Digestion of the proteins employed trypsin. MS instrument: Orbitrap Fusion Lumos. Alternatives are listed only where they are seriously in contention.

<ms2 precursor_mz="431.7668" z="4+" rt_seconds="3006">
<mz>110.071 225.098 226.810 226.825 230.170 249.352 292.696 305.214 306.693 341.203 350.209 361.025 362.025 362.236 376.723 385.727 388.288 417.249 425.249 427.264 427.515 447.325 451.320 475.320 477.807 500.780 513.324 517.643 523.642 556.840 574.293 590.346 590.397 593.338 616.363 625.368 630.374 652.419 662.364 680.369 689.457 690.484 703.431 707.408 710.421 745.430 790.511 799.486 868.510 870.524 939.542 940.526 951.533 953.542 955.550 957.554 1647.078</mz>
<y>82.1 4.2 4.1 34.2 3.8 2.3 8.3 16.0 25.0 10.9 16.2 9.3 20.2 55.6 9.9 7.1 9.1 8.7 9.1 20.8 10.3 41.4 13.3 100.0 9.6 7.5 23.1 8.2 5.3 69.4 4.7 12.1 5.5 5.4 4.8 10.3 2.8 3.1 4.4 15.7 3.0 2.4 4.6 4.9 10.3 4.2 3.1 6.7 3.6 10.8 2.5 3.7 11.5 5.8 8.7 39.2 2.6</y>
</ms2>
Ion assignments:
| m/z | ion |
|---|---|
| 451.320 | y(1)+ +K(tmtpro) |
| 477.807 | y(5)++ |
| 513.324 | y(6)++ +A |
| 556.840 | y(7)++ +S |
| 625.368 | y(8)++ +H |
| 417.249 | y(8)+++ |
| 362.236 | b(1)+ +(tmtpro)-G |
| 475.320 | b(2)+ +L |
| 306.693 | b(3)++ +H |
| 350.209 | b(4)++ +S |
| 385.727 | b(5)++ +A |
| 425.249 | b(9)+++ |
| 590.397 | y(2)-NH3+ |
| 689.457 | y(3)-NH3+ |
| 790.511 | y(4)-NH3+ |
| 616.363 | y(8)-H2O++ |
| 341.203 | b(4)-H2O++ |
| 376.723 | b(5)-H2O++ |
| 500.780 | b(7)-H2O++ |
| 447.325 | a(2)+ |
| 427.264 | prec-H2O++++ |
| 427.515 | prec-NH3++++ |
| 225.098 | internal-HS |
| 110.071 | imm(H) |
| 305.214 | intact tag |
Best hit: (tmtpro)-GLHSAFTVRK(tmtpro) (confidence 0.99)
Formula: C66[13C]14H132N18[15N]4O19
Theoretical neutral mass: 1723.0390 Da
Mass error: -0.5 ppm
Explained intensity: 67%
Order not shown by the fragments: F6-R9